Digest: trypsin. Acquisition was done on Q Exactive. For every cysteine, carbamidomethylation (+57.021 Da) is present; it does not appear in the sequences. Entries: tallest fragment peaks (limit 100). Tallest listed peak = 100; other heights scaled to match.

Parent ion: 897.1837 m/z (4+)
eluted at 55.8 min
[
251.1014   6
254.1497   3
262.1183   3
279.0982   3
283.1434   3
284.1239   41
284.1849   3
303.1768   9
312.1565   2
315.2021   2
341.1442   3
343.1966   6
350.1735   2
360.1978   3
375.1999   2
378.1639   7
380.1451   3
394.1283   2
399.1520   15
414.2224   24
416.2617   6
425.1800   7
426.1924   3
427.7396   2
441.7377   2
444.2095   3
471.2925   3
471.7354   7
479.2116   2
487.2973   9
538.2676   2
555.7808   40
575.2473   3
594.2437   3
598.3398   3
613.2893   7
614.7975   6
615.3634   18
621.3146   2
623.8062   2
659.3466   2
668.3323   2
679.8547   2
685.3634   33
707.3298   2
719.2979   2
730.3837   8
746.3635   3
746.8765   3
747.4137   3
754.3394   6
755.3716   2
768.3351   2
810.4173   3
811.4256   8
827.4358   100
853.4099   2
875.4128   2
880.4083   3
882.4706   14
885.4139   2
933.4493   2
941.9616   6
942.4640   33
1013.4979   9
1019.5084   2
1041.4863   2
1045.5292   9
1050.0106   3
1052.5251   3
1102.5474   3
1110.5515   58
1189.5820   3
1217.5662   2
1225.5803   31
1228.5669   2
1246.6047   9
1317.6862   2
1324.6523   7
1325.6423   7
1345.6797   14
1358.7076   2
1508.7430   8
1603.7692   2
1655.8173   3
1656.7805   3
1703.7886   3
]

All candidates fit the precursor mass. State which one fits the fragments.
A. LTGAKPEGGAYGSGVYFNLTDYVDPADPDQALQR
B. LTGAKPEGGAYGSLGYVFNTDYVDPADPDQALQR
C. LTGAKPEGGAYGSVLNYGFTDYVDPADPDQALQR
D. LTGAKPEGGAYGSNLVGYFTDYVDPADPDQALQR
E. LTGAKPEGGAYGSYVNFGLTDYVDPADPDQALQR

A, peptide LTGAKPEGGAYGSGVYFNLTDYVDPADPDQALQR.

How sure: 0.99
What each peak is: 827.44: y7, 1110.55: y10, 284.12: internal-PEG, 555.78: y10++, 942.46: y8, 1225.58: y11, 414.22: y7++, 615.36: y5, 399.15: internal-DPAD, 1345.68: b15, 882.47: b10, 487.30: y4, 303.18: y2, 1013.50: y9, 1045.53: b11, 1246.60: b14, 730.38: y6, 811.43: b9, 1508.74: b16, 378.16: internal-DYV, 471.74: y8++, 613.29: y11++, 425.18: internal-YFN, 1324.65: y12, 251.10: internal-DY-CO, 941.96: b19++, 416.26: y3, 614.80: b14-H2O++, 343.20: b4, 380.15: internal-TDY, 262.12: internal-FN, 1655.82: b17, 1189.58: b13, 444.21: internal-NLTD, 341.14: internal-PDQ, 1102.55: b12, 279.10: internal-DY, 746.36: b16-NH3++, 1703.79: y15, 254.15: b3-H2O, 1050.01: b21++, 471.29: b5, 810.42: y7-NH3, 575.25: internal-PEGGAY, 1041.49: b21-NH3++, 538.27: internal-YFNL, 623.81: b14++, 933.45: b19-NH3++, 1317.69: a15, 315.20: a4, 312.16: internal-VDP, 479.21: internal-TDYV, 441.74: b10++, 375.20: internal-FNL